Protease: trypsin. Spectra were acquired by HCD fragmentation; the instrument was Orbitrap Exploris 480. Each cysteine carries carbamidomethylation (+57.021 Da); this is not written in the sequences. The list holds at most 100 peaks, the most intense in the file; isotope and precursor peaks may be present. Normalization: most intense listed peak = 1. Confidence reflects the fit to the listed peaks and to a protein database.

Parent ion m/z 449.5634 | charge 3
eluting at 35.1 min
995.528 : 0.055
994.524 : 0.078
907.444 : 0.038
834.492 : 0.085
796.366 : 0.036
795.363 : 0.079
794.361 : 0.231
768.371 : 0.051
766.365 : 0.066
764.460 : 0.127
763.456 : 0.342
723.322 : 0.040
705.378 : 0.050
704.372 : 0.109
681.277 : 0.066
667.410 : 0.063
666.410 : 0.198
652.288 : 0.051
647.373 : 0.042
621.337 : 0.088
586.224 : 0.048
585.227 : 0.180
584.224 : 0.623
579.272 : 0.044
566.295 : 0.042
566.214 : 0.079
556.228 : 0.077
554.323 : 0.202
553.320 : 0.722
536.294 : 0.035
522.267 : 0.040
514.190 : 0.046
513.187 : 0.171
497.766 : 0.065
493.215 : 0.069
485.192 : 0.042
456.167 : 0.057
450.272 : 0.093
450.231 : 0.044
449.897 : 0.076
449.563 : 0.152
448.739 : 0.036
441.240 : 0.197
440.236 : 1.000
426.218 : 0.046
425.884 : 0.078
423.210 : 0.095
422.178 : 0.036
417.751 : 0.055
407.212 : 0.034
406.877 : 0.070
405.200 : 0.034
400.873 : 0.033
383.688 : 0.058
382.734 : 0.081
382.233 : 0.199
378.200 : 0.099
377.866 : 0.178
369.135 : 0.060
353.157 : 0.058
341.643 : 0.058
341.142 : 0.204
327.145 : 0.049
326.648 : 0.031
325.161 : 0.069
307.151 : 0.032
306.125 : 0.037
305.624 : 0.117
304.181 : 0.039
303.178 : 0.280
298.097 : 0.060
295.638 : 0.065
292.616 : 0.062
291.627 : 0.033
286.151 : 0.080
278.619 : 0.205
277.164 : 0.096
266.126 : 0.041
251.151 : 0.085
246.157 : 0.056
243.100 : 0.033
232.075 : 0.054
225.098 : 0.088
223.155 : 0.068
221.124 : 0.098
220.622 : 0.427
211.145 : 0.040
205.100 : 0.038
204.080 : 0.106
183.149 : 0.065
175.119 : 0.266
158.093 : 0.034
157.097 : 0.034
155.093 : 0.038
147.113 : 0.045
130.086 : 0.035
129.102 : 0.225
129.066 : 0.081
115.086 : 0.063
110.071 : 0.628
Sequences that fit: {"AGSHCAPLLHQR": "99%"}
Formula: C56H91N21O16S | Explained intensity: 82% | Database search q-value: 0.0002 | Observed mass: 1345.668 Da
Peak identities: 175.119 (y1), 303.178 (y2), 440.236 (y3), 220.622 (y3^2), 553.320 (y4), 277.164 (y4^2), 666.410 (y5), 763.456 (y6), 382.233 (y6^2), 834.492 (y7), 417.751 (y7^2), 994.524 (y8), 497.766 (y8^2), 566.295 (y9^2), 377.866 (y9^3), 406.877 (y10^3), 425.884 (y11^3), 129.066 (b2), 353.157 (b4), 513.187 (b5), 584.224 (b6), 292.616 (b6^2), 681.277 (b7), 341.142 (b7^2), 794.361 (b8), 907.444 (b9), 158.093 (y1-NH3), 286.151 (y2-NH3), 423.210 (y3-NH3), 536.294 (y4-NH3), 566.214 (b6-H2O), 325.161 (a4), 485.192 (a5), 556.228 (a6), 766.365 (a8), 449.563 (parent^3), 183.149 (int. PL-CO), 204.080 (int. CA-CO), 211.145 (int. PL), 223.155 (int. LH-CO), 225.098 (int. SH), 232.075 (int. CA), 251.151 (int. LH), 266.126 (int. HQ), 298.097 (int. HC), 369.135 (int. HCA), 456.167 (int. SHCA), 110.071 (imm H), 221.124 (y3^2 iso1), 304.181 (y2 iso1), 341.643 (b7^2 iso1), 378.200 (y9^3 iso1), 382.734 (y6^2 iso1), 407.212 (y10^3 iso1), 426.218 (y11^3 iso1), 441.240 (y3 iso1), 449.897 (parent^3 iso1), 450.231 (parent^3 iso2), 514.190 (b5 iso1), 554.323 (y4 iso1), 585.227 (b6 iso1), 586.224 (b6 iso2), 667.410 (y5 iso1), 764.460 (y6 iso1), 795.363 (b8 iso1), 796.366 (b8 iso2), 995.528 (y8 iso1)